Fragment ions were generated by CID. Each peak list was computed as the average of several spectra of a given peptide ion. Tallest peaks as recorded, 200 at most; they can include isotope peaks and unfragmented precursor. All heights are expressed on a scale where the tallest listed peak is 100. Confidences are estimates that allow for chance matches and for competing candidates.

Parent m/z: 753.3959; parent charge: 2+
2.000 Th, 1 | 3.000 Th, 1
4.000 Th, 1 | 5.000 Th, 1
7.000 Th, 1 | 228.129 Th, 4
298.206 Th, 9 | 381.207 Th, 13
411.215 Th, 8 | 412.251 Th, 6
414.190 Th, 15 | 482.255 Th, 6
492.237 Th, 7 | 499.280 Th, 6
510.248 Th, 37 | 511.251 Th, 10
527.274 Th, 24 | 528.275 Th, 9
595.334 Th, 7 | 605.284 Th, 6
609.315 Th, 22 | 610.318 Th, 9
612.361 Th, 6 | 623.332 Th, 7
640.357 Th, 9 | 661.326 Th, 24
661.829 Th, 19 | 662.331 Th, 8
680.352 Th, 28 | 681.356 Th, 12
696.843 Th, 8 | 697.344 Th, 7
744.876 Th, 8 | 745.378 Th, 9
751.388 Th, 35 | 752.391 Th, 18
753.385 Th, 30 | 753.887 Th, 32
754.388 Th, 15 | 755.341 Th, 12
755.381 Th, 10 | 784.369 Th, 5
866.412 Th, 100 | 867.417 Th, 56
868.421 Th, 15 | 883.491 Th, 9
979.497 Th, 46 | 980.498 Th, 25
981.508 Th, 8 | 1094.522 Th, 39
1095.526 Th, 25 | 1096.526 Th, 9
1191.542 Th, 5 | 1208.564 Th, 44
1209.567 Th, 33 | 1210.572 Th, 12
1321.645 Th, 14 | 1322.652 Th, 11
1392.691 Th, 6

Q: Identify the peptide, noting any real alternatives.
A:
1. IALNDIDAAVESFK (secure, 99%)

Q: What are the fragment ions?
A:
228.13,int LN
298.21,b(3)
381.21,y(3)
412.25,b(4)
414.19,int ALND
492.24,y(4)-18
499.28,a(5)
510.25,y(4)
511.25,y(4)+i
527.27,b(5)
528.28,b(5)+i
609.32,y(5)
610.32,y(5)+i
612.36,a(6)
623.33,b(6)-17
640.36,b(6)
661.33,y(12)(2+)
661.83,y(12)(2+)+i
662.33,y(12)(2+)+2i
680.35,y(6)
681.36,y(6)+i
696.84,y(13)(2+)
697.34,y(13)(2+)+i
744.88,p-17(2+)
745.38,p-17(2+)+i
751.39,y(7)
752.39,y(7)+i
753.39,p(2+)
753.89,p(2+)+i
754.39,p(2+)+2i
755.38,b(7)
866.41,y(8)
867.42,y(8)+i
868.42,y(8)+2i
979.50,y(9)
980.50,y(9)+i
981.51,y(9)+2i
1094.52,y(10)
1095.53,y(10)+i
1096.53,y(10)+2i
1191.54,y(11)-17
1208.56,y(11)
1209.57,y(11)+i
1210.57,y(11)+2i
1321.65,y(12)
1322.65,y(12)+i
1392.69,y(13)

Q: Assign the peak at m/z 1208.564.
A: The annotation at m/z 1208.564 is y(11), which stands for the last 11 residues (NDIDAAVESFK), charge 1+.

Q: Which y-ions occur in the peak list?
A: y3, y4, y5, y6, y7, y8, y9, y10, y11, y12 and y13.

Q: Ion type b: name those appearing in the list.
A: b3, b4, b5, b6 and b7.